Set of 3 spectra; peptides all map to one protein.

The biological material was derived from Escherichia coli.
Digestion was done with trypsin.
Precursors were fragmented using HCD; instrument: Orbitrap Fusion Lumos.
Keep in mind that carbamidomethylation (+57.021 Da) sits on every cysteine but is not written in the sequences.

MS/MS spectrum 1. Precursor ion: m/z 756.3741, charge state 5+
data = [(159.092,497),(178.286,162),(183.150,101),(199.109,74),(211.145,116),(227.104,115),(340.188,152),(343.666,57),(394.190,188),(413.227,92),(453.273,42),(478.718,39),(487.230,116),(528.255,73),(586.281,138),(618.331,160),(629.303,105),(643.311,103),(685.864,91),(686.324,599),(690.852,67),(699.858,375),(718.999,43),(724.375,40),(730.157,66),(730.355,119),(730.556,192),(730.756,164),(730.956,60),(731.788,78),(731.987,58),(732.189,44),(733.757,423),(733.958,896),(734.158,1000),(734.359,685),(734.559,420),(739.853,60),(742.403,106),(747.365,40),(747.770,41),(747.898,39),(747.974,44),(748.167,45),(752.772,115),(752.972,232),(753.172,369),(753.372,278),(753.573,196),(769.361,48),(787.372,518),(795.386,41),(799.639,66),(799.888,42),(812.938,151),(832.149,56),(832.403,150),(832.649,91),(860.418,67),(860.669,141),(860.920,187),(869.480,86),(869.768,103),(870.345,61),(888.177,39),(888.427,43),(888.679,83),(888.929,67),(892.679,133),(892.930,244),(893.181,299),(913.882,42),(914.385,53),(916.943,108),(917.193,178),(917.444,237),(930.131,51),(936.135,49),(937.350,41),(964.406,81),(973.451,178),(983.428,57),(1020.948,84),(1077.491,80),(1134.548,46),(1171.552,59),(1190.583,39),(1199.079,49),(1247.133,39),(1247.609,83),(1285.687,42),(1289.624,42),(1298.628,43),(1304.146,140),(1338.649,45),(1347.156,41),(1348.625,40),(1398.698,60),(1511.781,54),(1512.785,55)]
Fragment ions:
734.158	y32^5 M+2
733.958	y32^5 M+1
734.359	y32^5 M+3
686.324	y6
787.372	y7
159.092	Imm-W
733.757	y32^5
699.858	b12++
753.172	precursor-NH3^5 M+1
753.372	precursor-NH3^5 M+2
752.972	precursor-NH3^5
753.573	precursor-NH3^5 M+3
394.190	y7++
973.451	y8
340.188	b3
812.938	b14++
832.403	y22+++
1304.146	b23++
586.281	y10++
487.230	y8++
211.145	b2
752.772	precursor-H2O^5
629.303	y5
869.768	b23+++
183.150	a2
413.227	y3
869.480	b15++
1020.948	y18++
964.406	y17++
1077.491	y19++
528.255	y4
690.852	b12-H2O++
1398.698	b12
1171.552	y10
343.666	y6++
1512.785	b13 M+1
1511.781	b13
914.385	y16++ M+1
769.361	y7-H2O
913.882	y16++
453.273	b4
1190.583	y21++
478.718	y8-NH3++
Leading candidate: LPELMSLLRDDDILILTADHGCDPTWTGTDHTR
P(correct): 99%

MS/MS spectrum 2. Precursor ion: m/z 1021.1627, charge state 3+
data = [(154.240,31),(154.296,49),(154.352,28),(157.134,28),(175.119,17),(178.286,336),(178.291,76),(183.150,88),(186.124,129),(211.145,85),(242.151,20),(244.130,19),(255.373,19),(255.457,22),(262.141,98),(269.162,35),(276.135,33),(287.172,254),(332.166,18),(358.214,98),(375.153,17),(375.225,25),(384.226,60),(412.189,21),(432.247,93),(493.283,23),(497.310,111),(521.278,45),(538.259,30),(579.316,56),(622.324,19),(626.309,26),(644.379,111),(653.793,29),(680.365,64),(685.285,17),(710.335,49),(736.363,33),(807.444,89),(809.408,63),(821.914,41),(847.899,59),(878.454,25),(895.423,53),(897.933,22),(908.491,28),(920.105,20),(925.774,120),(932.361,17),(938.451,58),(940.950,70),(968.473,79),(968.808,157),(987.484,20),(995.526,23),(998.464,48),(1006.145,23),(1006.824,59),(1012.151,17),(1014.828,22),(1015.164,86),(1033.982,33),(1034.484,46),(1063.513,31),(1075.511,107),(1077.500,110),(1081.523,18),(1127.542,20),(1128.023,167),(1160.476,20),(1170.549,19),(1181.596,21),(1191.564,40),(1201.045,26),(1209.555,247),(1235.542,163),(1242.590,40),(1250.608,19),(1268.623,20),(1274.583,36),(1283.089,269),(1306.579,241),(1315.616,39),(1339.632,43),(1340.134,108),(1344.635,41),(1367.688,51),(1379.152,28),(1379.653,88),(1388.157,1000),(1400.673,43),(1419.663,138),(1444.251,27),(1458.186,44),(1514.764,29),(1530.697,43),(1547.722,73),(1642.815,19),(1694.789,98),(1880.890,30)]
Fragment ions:
1388.157	y24++
1283.089	y22++
287.172	b3
1209.555	y21++
1306.579	y11
1128.023	y20++
1235.542	y10
968.808	y25+++ M+1
1419.663	y12
186.124	internal-GK
925.774	y24+++
497.310	b5
644.379	b6
1077.500	y19++
1340.134	y23++ M+1
1075.511	y9
358.214	internal-PIF
262.141	y2
1694.789	y14
432.247	y4
807.444	b7
1379.653	y24-NH3++
183.150	internal-PI-CO
1015.164	precursor-H2O+++
211.145	internal-PI
968.473	y25+++
1547.722	y13
940.950	y16++
680.365	y6
809.408	y7
384.226	b4
847.899	y14++
938.451	y8
579.316	y5
1367.688	b13
710.335	y12++
998.464	y17++
1034.484	y18++ M+1
521.278	internal-PIFY
1458.186	b26++
1400.673	b25++
1339.632	y23++
1530.697	y13-NH3
821.914	b15++
1191.564	b21++
1315.616	b23++
1274.583	y22-NH3++
269.162	b3-H2O
276.135	internal-FQ
1033.982	y18++
1880.890	y16
538.259	y9++
653.793	y11++
1514.764	b14
908.491	b8
1379.152	y24-H2O++
1201.045	y21-NH3++
375.225	y3
878.454	b16++
995.526	b9
1181.596	b11
412.189	internal-FYT
242.151	internal-QI
987.484	y26+++
1268.623	b12
1642.815	b15
1250.608	b12-H2O
622.324	internal-PIFYT
244.130	y2-H2O
375.153	internal-TSAD
Leading candidate: TGKPIFYTSADSVFQIACHEETFGLDK
P(correct): 99%

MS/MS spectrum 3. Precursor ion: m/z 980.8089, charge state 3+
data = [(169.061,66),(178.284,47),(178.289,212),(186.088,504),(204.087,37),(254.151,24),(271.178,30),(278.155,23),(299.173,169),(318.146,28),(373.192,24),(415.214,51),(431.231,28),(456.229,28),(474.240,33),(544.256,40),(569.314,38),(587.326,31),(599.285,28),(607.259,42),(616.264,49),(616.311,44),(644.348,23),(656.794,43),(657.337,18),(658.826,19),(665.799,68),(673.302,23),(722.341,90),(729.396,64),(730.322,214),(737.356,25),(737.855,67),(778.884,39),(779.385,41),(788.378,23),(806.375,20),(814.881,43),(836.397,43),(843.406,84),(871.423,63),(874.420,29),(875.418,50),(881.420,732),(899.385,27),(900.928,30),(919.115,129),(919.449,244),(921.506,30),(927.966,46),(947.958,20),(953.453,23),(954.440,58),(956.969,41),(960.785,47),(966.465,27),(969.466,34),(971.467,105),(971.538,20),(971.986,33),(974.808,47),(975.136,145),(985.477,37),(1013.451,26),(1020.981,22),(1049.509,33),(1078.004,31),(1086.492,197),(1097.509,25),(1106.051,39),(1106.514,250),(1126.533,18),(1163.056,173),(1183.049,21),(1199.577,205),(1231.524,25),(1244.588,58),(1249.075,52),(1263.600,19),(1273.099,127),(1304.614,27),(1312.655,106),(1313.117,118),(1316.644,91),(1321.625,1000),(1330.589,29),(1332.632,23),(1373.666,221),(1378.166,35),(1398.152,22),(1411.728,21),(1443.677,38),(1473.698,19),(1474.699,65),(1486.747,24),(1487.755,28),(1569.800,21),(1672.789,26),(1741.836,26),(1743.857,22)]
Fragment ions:
1321.625	y24++
881.420	y24+++
186.088	b2
1106.514	y20++
919.449	b18-NH3++
730.322	y6
1199.577	y10
1086.492	y9
1163.056	y21++
299.173	b3
975.136	precursor-NH3+++
919.115	y25+++
1273.099	y23++
1313.117	y24-NH3++
1312.655	y11
971.467	y8
843.406	y7
169.061	b2-NH3
729.396	b7
871.423	b17++
954.440	y8-NH3
1244.588	y22++
415.214	y3
974.808	precursor-H2O+++
927.966	b18++
616.311	b6
814.881	b16++
544.256	y4
1106.051	b21++
985.477	b19++
1378.166	y25++
1049.509	b20++
1078.004	y19++
271.178	a3
431.231	internal-LPGY
599.285	b11++
318.146	internal-PGY
1741.836	b17
1097.509	y20-H2O++
673.302	y5
278.155	y2
953.453	y8-H2O
1743.857	y16
1020.981	y18++
1411.728	y12
1569.800	y14
806.375	b16-NH3++
1263.600	b24++
Leading candidate: ANLPGYLGNCHSSGTVILDQLGEEHMK
P(correct): 99%

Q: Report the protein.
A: Phosphopentomutase (deoB, P0A6K8).

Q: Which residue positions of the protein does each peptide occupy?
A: ANLPGYLGNCHSSGTVILDQLGEEHMK (136-162), TGKPIFYTSADSVFQIACHEETFGLDK (163-189), LPELMSLLRDDDILILTADHGCDPTWTGTDHTR (329-361).

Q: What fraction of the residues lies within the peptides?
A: Coverage by residue: 87 of 407 (21%).